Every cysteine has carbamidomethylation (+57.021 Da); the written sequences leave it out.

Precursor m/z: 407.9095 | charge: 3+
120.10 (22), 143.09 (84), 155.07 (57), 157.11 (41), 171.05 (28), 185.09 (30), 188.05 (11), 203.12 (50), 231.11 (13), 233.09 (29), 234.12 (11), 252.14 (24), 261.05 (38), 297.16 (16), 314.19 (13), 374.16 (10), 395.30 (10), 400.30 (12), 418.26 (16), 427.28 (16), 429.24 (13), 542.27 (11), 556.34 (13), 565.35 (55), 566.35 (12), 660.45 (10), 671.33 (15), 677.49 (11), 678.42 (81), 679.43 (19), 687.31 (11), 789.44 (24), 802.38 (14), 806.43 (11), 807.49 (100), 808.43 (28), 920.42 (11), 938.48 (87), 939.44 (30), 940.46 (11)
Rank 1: IAVMELFR[Label:13C(6)15N(4)]PK[Label:13C(6)15N(2)] (0.99)
Modified residues: a heavy SILAC label on R8 and a heavy SILAC label on K10
Elemental formula: C44[13C]12H94N8[15N]6O13S
Theoretical neutral mass: 1220.7070 Da
Protein match: DNA damage-binding protein 1 (DDB1, Q16531)
Taxon: Homo sapiens
Precursor neutral mass: 1220.707 Da
Order not shown by the fragments: I1-A2
Ions assigned: y1 = 155.07, y2 = 252.14, y3 = 418.26, y4 = 565.35, y5 = 678.42, y6 = 807.49, y7 = 938.48, b2 = 185.09, y3-H2O = 400.30, y6-H2O = 789.44, y6-H2O(2+) = 395.30, a2 = 157.11, immonium F = 120.10, y4 iso1 = 566.35, y5 iso1 = 679.43, y6 iso1 = 808.43, y7 iso1 = 939.44

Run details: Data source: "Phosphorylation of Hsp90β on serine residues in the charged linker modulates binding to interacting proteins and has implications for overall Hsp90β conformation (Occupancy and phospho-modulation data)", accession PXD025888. This sample is of Homo sapiens origin. The instrument in this experiment was Orbitrap Fusion. Fragments were measured at unit resolution, so match them within 0.5 m/z.